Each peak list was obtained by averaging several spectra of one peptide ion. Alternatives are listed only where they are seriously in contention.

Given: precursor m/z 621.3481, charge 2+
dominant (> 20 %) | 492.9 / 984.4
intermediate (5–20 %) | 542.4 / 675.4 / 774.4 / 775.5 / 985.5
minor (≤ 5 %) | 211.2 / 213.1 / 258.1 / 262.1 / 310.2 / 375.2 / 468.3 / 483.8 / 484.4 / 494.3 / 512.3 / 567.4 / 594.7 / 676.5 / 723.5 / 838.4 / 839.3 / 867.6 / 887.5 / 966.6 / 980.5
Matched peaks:
* 262.1 = y_2
* 375.2 = y_3
* 512.3 = y_4
* 675.4 = y_5
* 774.4 = y_6
* 887.5 = y_7
* 984.4 = y_8
* 492.9 = y_8^2
* 542.4 = y_9^2
* 258.1 = b_3
* 468.3 = b_5
* 567.4 = b_6
* 980.5 = b_9
* 483.8 = y_8-H2O^2
* 676.5 = y_5 13C
* 775.5 = y_6 13C
* 985.5 = y_8 13C
Top candidate: TGVPIVYHLDK, 99%
Molecular formula: C58H92N14O16 | Monoisotopic mass: 1240.6816 Da | Share of listed intensity explained: 92% | Bond coverage: 8 of 10 | Protein: Phosphoglycerate mutase (gpm1, P36623) | Protein positions: 189-199 | Order taken from the database: T1-G2, D10-K11

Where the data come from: Sample: Schizosaccharomyces pombe. Precursor fragmentation: CID. Fragment m/z values are accurate only to about 0.5.